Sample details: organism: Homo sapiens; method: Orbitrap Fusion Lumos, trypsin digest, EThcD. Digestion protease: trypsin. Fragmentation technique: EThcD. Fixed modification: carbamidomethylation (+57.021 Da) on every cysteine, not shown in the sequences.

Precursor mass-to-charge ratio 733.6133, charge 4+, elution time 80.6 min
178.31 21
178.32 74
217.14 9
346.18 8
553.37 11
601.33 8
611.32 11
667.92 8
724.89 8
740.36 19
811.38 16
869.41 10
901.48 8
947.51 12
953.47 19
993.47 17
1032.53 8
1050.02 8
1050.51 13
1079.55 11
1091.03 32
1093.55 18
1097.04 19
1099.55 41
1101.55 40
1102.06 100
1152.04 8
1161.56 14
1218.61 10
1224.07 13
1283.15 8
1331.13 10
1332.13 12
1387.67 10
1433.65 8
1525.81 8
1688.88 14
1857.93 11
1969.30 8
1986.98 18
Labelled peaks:
z9: 947.51
z13²⁺: 724.89
z19²⁺: 1032.53
z20²⁺: 1097.04
z21²⁺: 1161.56
z25³⁺: 953.47
c5: 611.32
c6: 740.36
c7: 869.41
c14²⁺: 811.38
c17²⁺: 993.47
c18²⁺: 1050.02
c20²⁺: 1152.04
c22²⁺: 1224.07
c24²⁺: 1331.13
c25²⁺: 1387.67
c18²⁺ isotope: 1050.51
Assignment: GM(ox)YLLEEDTKEAAHHVQLM(ox)GSGTILR [highly likely]
Calculated mass: 2930.4266 Da; Error: -0.9 ppm; Matched intensity: 31%; Backbone bonds with an ion: 12 of 25; Measured neutral mass: 2930.424 Da; Residues the ladder does not order: M2-L5, D8-A13, H15-Q17, M19-G20, S21-G22, T23-I24